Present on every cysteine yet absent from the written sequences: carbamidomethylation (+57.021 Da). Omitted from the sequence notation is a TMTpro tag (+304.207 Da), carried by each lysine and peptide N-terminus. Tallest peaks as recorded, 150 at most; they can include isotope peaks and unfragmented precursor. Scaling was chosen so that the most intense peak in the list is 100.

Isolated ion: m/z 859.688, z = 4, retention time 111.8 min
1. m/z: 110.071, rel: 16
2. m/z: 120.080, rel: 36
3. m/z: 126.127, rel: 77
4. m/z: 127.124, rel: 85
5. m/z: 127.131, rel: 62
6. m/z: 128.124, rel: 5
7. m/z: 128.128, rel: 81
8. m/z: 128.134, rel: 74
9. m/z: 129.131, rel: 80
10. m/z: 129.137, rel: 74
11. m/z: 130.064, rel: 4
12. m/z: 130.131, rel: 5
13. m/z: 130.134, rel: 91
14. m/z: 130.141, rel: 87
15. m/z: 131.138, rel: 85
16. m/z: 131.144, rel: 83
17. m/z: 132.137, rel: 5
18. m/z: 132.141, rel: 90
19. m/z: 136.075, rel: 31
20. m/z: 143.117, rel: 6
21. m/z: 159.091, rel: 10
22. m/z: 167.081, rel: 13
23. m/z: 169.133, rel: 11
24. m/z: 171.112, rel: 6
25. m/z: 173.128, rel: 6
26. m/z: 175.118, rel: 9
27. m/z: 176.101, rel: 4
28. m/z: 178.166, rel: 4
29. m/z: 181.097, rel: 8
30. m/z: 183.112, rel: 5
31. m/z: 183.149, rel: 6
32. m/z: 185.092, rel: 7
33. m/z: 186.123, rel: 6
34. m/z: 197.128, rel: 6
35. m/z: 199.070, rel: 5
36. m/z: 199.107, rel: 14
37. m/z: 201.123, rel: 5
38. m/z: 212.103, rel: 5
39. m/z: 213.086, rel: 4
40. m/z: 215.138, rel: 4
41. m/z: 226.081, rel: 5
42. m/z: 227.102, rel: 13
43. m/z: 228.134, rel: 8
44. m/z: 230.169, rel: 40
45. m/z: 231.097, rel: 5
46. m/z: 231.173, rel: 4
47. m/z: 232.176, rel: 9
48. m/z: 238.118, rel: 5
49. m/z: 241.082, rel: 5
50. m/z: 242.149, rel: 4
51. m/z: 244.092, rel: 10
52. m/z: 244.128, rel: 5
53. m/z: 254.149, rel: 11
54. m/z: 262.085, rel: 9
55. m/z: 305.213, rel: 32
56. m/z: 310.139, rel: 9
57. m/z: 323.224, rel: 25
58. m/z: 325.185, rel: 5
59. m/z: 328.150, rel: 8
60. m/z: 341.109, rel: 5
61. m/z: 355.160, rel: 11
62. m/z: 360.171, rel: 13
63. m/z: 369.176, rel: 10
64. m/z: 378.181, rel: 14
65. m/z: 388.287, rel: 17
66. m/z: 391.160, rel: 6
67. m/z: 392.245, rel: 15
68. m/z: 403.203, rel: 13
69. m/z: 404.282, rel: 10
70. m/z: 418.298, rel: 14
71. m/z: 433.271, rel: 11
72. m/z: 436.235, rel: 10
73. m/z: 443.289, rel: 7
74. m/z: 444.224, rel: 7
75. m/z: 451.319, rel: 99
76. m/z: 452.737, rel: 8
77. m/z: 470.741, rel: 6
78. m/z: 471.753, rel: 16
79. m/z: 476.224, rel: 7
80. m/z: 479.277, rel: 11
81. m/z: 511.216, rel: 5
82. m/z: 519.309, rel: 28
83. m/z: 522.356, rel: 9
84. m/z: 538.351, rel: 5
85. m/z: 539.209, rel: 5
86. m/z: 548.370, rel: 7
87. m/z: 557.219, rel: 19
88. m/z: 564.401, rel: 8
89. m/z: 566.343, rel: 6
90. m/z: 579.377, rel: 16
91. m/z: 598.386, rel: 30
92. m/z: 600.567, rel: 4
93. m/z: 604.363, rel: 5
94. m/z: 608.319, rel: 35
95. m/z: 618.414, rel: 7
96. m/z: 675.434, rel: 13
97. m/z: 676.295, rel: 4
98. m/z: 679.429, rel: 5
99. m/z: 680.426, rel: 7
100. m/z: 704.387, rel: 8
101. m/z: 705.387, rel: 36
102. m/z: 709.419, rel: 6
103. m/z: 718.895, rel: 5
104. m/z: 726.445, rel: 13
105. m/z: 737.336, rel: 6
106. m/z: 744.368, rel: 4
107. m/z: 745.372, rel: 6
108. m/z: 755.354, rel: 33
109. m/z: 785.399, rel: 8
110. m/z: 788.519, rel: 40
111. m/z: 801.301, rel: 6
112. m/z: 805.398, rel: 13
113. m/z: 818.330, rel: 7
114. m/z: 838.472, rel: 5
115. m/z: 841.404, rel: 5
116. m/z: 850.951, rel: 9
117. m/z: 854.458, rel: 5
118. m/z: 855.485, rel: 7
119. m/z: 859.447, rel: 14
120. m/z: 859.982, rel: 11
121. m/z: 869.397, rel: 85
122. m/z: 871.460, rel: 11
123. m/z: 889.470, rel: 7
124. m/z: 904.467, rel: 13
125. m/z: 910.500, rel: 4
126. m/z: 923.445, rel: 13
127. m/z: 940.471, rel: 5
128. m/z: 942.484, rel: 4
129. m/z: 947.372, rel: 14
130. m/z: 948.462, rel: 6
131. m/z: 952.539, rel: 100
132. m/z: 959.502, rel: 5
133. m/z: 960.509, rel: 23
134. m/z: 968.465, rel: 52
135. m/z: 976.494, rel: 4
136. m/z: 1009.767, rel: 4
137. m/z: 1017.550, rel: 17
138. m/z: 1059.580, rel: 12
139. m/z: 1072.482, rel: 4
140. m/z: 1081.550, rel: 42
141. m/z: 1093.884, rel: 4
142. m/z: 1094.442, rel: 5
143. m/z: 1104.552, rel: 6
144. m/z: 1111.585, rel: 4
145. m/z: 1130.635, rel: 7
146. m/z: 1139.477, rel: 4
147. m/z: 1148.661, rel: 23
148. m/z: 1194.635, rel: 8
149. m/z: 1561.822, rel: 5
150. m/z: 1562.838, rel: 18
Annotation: 451.319: y1+, 598.386: y2+, 726.445: y3+, 855.485: y4+, 952.539: y5+, 1148.661: y7+, 392.245: b1+, 479.277: b2+, 608.319: b3+, 755.354: b4+, 869.397: b5+, 968.465: b6+, 1081.550: b7+, 1194.635: b8+, 709.419: y3-NH3+, 805.398: b5-CH4SO+, 904.467: b6-CH4SO+, 1017.550: b7-CH4SO+, 1130.635: b8-CH4SO+, 841.404: a5+, 940.471: a6+, 226.081: int EGG-H2O, 244.092: int EGG, 310.139: int PTE-H2O, 328.150: int PTE, 355.160: int PEQ, 391.160: int FNE, 557.219: int PTEGGD, 120.080: imm F, 305.213: whole tag, 126.127: reporter, 127.124: reporter, 127.131: reporter, 128.124: reporter, 128.128: reporter, 128.134: reporter, 129.131: reporter, 129.137: reporter, 130.131: reporter, 130.134: reporter, 130.141: reporter, 131.138: reporter, 131.144: reporter, 132.137: reporter, 132.141: reporter
ID: SSEM[Oxidation]NVLIPTEGGDFNEFPVPEQFK
How sure: confident, 99%
Modified residues: oxidation on M4; Formula: C142[13C]14H237N31[15N]4O49S; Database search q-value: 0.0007; Organism: Mus musculus; Observed mass: 3434.723 Da

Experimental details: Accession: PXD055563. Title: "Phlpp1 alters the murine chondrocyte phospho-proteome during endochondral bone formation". The biological source of the sample is Mus musculus. Sample conditions: material: chondrocytes; extract: total protein (unenriched); fraction: 11. The digestion used trypsin. Recorded on Orbitrap Fusion Lumos.